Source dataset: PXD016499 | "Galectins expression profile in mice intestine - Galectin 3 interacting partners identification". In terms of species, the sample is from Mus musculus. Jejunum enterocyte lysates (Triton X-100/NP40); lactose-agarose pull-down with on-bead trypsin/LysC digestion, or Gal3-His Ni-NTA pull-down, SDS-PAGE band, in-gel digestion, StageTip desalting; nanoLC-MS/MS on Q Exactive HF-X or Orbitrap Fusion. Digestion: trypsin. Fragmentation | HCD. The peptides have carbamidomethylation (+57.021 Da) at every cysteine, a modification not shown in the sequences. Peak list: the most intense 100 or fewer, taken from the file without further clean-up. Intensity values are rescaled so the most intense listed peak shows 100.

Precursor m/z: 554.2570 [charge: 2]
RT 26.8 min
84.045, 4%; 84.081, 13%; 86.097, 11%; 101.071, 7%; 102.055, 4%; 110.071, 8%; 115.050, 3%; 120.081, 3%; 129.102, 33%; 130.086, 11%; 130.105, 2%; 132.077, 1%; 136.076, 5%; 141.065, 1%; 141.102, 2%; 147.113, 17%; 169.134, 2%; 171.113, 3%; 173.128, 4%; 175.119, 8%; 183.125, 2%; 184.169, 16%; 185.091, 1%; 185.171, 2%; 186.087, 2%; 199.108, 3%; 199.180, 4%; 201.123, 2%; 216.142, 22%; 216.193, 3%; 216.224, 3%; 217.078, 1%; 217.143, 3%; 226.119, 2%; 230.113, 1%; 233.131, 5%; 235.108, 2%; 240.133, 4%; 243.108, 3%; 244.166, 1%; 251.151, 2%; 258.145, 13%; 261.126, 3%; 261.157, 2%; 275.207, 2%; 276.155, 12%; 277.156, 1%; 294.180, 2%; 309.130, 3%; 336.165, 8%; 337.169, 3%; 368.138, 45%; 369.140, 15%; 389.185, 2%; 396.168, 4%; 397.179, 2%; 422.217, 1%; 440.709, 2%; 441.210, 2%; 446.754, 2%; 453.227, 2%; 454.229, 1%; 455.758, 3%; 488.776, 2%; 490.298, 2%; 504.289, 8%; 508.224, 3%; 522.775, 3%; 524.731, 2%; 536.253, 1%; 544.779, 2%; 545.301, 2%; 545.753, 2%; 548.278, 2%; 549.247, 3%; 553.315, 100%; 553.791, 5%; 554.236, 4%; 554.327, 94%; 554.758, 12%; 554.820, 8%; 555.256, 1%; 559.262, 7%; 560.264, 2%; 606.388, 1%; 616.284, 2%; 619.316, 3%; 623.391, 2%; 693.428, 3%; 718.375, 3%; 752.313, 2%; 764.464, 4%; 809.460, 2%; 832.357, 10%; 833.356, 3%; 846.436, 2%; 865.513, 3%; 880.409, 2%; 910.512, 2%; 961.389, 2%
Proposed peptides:
1) [Delta:H(2)C(2)]-RFNDGTDEK (confidence 0.80)
2) another sequence or form (confidence 0.20)
Peak annotations: immonium E-H2O (84.045), immonium K-NH3 (84.081), immonium E (102.055), immonium F (120.081), y1-H2O+ (129.102), y1-NH3+ (130.086), y1-H2O+ M+1 (130.105), y1+ (147.113), b1+ (183.125), y2-H2O+ (258.145), y2+ (276.155), y2+ M+1 (277.156), y5+ (549.247), b4+ (559.262), b4+ M+1 (560.264), b5+ (616.284), b7+ (832.357), b7+ M+1 (833.356), b8+ (961.389)